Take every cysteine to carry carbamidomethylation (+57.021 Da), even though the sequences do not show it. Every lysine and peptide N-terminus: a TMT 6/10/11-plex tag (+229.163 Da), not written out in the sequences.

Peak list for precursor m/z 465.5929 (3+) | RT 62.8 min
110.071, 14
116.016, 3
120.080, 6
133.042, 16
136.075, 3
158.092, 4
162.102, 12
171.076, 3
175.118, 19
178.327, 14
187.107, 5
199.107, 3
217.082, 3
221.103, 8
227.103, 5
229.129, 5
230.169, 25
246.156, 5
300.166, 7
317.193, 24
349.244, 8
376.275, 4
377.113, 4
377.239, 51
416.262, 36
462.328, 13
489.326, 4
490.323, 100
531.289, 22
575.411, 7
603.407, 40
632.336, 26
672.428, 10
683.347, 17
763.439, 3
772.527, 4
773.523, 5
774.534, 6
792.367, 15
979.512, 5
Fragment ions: 120.080 imm F, 133.042 imm C(cam), 158.092 y1-NH3, 175.118 y1, 217.082 int(TD), 229.129 y2-NH3, 230.169 whole tag, 246.156 y2, 300.166 y3-NH3, 317.193 y3, 349.244 a1, 377.113 int(CTD), 377.239 b1, 416.262 y4, 462.328 a2, 490.323 b2, 531.289 y5, 575.411 a3, 603.407 b3, 632.336 y6, 763.439 b4, 792.367 y7, 979.512 b6
Top candidate: FLICTDVAAR (99%)
Mods: only the fixed ones
Molecular formula: C59[13C]4H104N15[15N]O17S
Theoretical neutral mass: 1393.7591 Da
Matched intensity: 79%
Cleavages seen: 9 of 9
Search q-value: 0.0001
Protein's organism: Homo sapiens
Neutral mass: 1393.757 Da
Stretches of unproven order: none

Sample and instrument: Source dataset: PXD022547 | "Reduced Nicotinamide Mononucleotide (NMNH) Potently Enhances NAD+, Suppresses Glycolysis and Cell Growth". The sample originates from Homo sapiens. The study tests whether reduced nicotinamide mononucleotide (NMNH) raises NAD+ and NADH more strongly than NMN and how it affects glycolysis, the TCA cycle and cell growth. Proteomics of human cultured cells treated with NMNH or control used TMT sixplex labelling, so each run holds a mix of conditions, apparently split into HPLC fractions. The protease used was trypsin. Fragmentation by HCD; spectra measured on Orbitrap Fusion Lumos.